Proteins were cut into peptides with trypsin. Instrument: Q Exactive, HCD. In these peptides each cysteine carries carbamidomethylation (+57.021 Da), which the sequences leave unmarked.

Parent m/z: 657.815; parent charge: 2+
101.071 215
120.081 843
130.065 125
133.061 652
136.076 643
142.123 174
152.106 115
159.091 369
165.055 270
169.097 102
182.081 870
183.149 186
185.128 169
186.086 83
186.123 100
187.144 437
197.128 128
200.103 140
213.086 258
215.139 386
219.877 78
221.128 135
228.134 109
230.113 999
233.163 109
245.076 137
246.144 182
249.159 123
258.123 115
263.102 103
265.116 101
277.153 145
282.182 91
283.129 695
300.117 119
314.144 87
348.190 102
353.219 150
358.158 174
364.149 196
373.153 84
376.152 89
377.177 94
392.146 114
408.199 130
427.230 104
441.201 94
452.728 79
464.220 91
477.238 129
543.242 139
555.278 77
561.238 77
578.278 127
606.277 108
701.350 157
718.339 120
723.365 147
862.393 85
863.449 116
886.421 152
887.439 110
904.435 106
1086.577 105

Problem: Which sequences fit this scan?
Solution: {"LTFDEINAQTY": 0.99}

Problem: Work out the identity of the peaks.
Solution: [(182.081, "y1"), (283.129, "y2"), (215.139, "b2"), (477.238, "b4"), (606.277, "b5"), (904.435, "b8"), (265.116, "y2-H2O"), (197.128, "b2-H2O"), (701.350, "b6-H2O"), (187.144, "a2"), (578.278, "a5"), (314.144, "internal NAQ"), (358.158, "internal DEI"), (364.149, "internal TFD"), (392.146, "internal FDE"), (427.230, "internal INAQ"), (101.071, "imm. Q"), (120.081, "imm. F"), (136.076, "imm. Y")]

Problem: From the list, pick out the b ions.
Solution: b2, b4, b5 and b8.

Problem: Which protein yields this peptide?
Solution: 33 kDa subunit of oxygen evolving system of photosystem II (PHYPA_006634, A9SA96), residues 87 to 97 (other genes whose proteins hold it: 2).